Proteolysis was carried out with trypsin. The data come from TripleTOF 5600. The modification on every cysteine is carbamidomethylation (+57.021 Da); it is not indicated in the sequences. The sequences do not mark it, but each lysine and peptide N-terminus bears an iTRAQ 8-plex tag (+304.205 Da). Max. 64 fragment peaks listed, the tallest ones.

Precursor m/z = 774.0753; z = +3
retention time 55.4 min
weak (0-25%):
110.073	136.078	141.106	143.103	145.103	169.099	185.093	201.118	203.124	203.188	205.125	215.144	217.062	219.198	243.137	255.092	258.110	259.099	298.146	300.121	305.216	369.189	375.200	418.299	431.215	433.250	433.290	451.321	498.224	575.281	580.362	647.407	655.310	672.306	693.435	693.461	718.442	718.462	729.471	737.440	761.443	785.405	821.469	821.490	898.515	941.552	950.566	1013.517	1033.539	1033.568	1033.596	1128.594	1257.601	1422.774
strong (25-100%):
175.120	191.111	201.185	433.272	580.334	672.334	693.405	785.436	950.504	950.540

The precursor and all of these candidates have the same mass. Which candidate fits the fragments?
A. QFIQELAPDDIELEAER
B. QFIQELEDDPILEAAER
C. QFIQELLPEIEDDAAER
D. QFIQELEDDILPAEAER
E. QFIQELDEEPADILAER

It is D, QFIQELEDDILPAEAER.

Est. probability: 99%
Peak assignments:
y1	175.120
y3	375.200
y5	575.281
y6	672.334
y7	785.405
y8	898.515
y9	1013.517
y11	1257.601
b1	433.272
b2	580.334
b3	693.435
b4	821.490
b5	950.540
y6-NH3	655.310
int(PAEAE)	498.224
whole tag	305.216